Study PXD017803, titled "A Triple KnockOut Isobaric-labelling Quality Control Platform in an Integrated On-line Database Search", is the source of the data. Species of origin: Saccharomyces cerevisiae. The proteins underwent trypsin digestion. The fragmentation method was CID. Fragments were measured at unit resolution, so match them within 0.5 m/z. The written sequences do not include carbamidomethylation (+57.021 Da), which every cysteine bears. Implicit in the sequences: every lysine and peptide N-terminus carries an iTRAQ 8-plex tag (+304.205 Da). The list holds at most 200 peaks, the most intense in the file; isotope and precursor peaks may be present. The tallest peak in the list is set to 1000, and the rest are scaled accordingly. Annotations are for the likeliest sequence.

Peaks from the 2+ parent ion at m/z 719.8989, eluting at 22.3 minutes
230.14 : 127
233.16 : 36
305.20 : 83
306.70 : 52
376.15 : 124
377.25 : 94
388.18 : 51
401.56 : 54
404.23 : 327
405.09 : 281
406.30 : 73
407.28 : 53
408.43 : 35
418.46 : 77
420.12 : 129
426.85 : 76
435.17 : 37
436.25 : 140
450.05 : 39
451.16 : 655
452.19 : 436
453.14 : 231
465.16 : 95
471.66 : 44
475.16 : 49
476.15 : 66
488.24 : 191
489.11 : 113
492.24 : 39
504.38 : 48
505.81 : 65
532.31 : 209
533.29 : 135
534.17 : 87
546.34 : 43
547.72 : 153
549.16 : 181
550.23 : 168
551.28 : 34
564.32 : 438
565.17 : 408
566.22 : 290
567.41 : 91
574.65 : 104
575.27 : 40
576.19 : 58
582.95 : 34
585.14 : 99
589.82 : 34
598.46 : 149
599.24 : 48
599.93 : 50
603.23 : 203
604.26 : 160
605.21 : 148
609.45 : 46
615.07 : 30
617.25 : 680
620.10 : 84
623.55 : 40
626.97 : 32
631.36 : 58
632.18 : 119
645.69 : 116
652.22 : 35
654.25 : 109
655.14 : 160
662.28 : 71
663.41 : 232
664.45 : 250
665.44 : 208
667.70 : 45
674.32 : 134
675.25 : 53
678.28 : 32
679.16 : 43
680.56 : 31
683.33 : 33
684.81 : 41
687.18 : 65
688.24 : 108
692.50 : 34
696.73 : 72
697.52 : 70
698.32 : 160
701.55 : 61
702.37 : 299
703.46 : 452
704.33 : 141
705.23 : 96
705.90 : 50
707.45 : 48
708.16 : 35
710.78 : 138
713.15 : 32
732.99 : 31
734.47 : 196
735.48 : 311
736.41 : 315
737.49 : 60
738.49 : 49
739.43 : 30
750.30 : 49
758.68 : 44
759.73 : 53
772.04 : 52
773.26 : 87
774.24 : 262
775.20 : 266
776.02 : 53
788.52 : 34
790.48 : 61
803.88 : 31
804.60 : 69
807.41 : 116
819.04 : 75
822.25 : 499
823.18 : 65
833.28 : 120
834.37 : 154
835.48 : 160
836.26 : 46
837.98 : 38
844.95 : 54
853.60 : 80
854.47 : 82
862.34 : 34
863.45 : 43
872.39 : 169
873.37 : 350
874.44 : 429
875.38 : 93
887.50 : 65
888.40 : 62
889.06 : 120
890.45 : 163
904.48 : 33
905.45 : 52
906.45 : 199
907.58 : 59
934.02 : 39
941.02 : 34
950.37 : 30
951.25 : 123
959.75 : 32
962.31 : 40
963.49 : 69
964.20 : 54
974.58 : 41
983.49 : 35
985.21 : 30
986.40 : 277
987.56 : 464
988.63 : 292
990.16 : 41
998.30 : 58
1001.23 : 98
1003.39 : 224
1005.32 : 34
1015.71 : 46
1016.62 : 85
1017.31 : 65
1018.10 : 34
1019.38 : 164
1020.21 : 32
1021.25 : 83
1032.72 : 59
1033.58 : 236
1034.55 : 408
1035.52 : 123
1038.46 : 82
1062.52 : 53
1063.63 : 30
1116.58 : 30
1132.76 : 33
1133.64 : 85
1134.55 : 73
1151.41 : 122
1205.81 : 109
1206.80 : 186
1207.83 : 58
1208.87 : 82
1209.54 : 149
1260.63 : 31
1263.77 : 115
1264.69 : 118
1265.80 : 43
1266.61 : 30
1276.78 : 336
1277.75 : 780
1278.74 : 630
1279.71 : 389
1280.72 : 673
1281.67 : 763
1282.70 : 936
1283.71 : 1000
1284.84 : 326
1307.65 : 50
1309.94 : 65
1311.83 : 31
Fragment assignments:
b1 436.25
y4 488.24
b2 549.16
y5 617.25
b4 707.45
precursor-H2O 2+ 710.78
b5 822.25
b5 M+1 823.18
y8 890.45
y9 1003.39
b7 1038.46
b8-H2O 1133.64
b8-H2O M+1 1134.55
b8 1151.41
b9 1264.69
b9 M+1 1265.80
Interpretation: MLASDESLLR
Confidence: 90%
Backbone bonds with an ion: 8 of 9
Source protein: 26S proteasome regulatory subunit RPN2 (RPN2, P32565)
Species: Saccharomyces cerevisiae
Precursor neutral mass: 1437.783 Da
Residues whose order the peaks leave open: A3-S4